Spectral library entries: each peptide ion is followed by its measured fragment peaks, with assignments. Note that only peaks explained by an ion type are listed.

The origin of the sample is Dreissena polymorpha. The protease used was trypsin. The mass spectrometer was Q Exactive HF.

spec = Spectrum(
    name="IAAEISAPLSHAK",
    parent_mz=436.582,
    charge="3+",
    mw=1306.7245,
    mzs=np.array([102.055,110.071,129.102,130.086,147.113,157.134,185.129,272.125,326.694,355.207,385.207,442.241,506.268,555.323,652.379,723.411,810.447]),
    intensities=np.array([0.21,0.25,0.61,0.31,0.45,0.52,0.51,0.31,0.47,0.30,0.20,0.43,0.20,0.33,1.00,0.25,0.52]),
    ion=["immonium E","immonium H","y1-H2O","y1-NH3","y1","a2","b2","internal-AAE","y6++","y3","b4","y4","internal-PLSHA","y5","y6","y7","y8"]
)
Certainty: 99%

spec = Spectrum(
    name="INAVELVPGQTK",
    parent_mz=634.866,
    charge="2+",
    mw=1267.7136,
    mzs=np.array([101.071,102.056,129.102,130.086,147.113,200.139,211.108,228.134,283.140,285.155,299.171,384.187,433.239,512.282,530.294,629.360,871.492]),
    intensities=np.array([0.22,0.11,0.62,0.08,0.15,0.07,0.08,0.49,0.16,0.09,0.37,0.10,0.09,0.08,1.00,0.15,0.12]),
    ion=["immonium Q","immonium E","y1-H2O","y1-NH3","y1","a2","b2-NH3","b2","internal-PGQ","internal-NAV","b3","internal-PGQT","y4","y5-H2O","y5","y6","y8"]
)
Certainty: 99%